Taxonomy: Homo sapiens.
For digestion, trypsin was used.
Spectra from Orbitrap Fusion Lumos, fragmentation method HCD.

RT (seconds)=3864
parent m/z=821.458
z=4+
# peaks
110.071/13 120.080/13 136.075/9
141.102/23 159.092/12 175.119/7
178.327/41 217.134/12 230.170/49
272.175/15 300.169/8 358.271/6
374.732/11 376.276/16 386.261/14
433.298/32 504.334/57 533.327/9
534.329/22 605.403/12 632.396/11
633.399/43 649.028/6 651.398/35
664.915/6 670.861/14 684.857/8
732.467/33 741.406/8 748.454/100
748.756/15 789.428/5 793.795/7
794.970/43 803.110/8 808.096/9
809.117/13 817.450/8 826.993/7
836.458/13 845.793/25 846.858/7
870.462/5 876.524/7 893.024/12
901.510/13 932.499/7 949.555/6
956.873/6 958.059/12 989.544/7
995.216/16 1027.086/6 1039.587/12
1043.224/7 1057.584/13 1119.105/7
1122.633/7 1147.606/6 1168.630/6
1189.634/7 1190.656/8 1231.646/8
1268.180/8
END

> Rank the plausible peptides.
IWDTTQK[TMT6plex]EHLLK[TMT6plex]YEYQPFAGK[TMT6plex]
Posterior probability: 99%

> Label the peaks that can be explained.
y1 +K[TMT6plex] = 376.276; y2 +G = 433.298; y3 +A = 504.334; y4 +F = 651.398; y5 +P = 748.454; y5 2+ = 374.732; y6 +Q = 876.524; y7 +Y = 1039.587; y8 +E = 1168.630; y11 2+ +LK[TMT6plex]Y = 901.510; y12 2+ +L = 958.059; y18 3+ = 956.873; y19 3+ +D = 995.216; b2 +IW = 300.169; b8 = 1231.646; b9 2+ +H = 684.857; b10 2+ +L = 741.406; b14 2+ = 1122.633; b14 3+ = 748.756; b15 3+ +Y = 803.110; b16 2+ +Q = 1268.180; b16 3+ = 845.793; y10-NH3 2+ = 836.458; y12-NH3 2+ = 949.555; b11-NH3 2+ = 789.428; a2 = 272.175; imm H = 110.071; imm F = 120.080; imm Y = 136.075; imm W = 159.092; cleaved tag = 230.170

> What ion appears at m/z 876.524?
The signal at m/z 876.524 is annotated y6: the last 6 residues (QPFAGK), charge 1+.

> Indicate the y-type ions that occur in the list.
y1, y2, y3, y4, y5, y6, y7, y8, y11, y12, y18 and y19.